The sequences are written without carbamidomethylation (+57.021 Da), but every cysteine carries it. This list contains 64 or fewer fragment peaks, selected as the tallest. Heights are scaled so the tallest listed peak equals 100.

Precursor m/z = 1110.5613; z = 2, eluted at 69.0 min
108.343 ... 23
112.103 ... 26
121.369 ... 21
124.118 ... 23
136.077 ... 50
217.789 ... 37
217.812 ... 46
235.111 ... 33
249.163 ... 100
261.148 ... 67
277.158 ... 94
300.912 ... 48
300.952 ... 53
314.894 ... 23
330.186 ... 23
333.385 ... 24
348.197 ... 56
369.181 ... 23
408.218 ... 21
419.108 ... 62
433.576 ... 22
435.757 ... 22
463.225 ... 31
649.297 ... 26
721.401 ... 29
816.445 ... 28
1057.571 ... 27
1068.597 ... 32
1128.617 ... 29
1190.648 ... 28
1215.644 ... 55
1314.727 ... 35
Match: YLADGEQEVSAIQHALSFIE
Posterior probability: 90%
Also possible: none
Modified residues: none; Calculated monoisotopic mass: 2219.0746 Da; Intensity explained: 55%; Bonds covered: 11 of 19; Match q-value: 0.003; Measured neutral mass: 2219.108 Da
Identified fragments:
108.343 ... 23 unknown
112.103 ... 26 unknown
121.369 ... 21 unknown
124.118 ... 23 unknown
136.077 ... 50 immonium Y
217.789 ... 37 unknown
217.812 ... 46 unknown
235.111 ... 33 int SF
249.163 ... 100 a2
261.148 ... 67 y2
277.158 ... 94 b2
300.912 ... 48 unknown
300.952 ... 53 unknown
314.894 ... 23 unknown
330.186 ... 23 b3-H2O
333.385 ... 24 unknown
348.197 ... 56 b3
369.181 ... 23 unknown
408.218 ... 21 y3
419.108 ... 62 unknown
433.576 ... 22 unknown
435.757 ... 22 unknown
463.225 ... 31 b4
649.297 ... 26 b6
721.401 ... 29 unknown
816.445 ... 28 y7
1057.571 ... 27 y9
1068.597 ... 32 unknown
1128.617 ... 29 y10
1190.648 ... 28 unknown
1215.644 ... 55 y11
1314.727 ... 35 y12

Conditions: Sample details: material: bacterial cells; medium: meat simulation medium; time: exponential growth phase. Proteins were digested with trypsin. Spectra were acquired by HCD fragmentation; the instrument was Q Exactive HF-X.